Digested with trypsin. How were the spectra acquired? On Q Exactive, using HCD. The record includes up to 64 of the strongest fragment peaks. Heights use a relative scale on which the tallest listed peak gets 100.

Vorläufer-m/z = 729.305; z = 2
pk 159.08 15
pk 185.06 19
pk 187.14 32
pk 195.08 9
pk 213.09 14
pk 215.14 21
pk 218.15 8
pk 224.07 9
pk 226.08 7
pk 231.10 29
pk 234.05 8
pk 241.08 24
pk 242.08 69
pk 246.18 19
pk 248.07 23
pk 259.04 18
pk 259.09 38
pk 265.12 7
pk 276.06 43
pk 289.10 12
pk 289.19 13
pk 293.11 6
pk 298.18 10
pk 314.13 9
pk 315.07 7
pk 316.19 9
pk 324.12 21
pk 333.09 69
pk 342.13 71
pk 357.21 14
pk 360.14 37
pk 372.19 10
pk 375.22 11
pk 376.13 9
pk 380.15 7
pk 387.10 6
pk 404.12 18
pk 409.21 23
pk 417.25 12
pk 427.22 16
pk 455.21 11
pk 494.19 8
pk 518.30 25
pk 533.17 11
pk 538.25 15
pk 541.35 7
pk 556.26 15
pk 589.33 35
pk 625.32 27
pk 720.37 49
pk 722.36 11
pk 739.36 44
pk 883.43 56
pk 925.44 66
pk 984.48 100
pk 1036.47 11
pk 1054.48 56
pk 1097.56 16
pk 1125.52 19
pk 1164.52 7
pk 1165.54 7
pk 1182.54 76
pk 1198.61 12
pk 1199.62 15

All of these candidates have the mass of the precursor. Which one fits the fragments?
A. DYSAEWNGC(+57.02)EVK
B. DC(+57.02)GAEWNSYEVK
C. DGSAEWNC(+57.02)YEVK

B, namely DC(+57.02)GAEWNSYEVK.

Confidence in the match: confident
Peak assignments: {"y(2)": 246.18, "a(2)": 248.07, "b(2)": 276.06, "int. C(+57.02)GA": 289.10, "b(3)-H2O": 315.07, "b(3)": 333.09, "y(3)-H2O": 357.21, "y(3)": 375.22, "a(4)": 376.13, "int. SYE": 380.15, "b(4)": 404.12, "int. NSYE": 494.19, "b(5)": 533.17, "y(5)": 625.32, "y(6)": 739.36, "y(7)": 925.44, "y(8)-H2O": 1036.47, "y(8)": 1054.48, "y(9)": 1125.52, "y(10)": 1182.54}